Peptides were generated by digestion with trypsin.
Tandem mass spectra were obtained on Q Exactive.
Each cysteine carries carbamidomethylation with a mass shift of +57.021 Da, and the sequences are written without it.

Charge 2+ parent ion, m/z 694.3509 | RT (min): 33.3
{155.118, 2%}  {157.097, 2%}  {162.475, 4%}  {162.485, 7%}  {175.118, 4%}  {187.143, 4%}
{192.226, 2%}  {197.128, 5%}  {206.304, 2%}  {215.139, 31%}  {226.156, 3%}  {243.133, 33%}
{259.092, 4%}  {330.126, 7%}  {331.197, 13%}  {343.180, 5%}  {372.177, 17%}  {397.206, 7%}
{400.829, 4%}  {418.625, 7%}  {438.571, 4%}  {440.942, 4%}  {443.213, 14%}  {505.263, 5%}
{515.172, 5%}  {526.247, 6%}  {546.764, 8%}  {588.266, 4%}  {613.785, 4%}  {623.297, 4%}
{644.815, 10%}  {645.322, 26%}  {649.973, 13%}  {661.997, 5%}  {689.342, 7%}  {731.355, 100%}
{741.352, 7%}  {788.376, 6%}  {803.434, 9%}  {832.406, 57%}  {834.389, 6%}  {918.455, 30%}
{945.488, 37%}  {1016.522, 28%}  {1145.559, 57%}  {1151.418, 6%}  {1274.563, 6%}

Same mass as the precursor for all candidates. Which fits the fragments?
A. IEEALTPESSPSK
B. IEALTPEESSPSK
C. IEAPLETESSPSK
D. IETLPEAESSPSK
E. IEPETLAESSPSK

Select A (IEEALTPESSPSK).

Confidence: 99%
Assignments: 331.197 = y3, 505.263 = y5, 731.355 = y7, 832.406 = y8, 945.488 = y9, 1016.522 = y10, 1145.559 = y11, 243.133 = b2, 372.177 = b3, 443.213 = b4, 215.139 = a2, 259.092 = internal-EE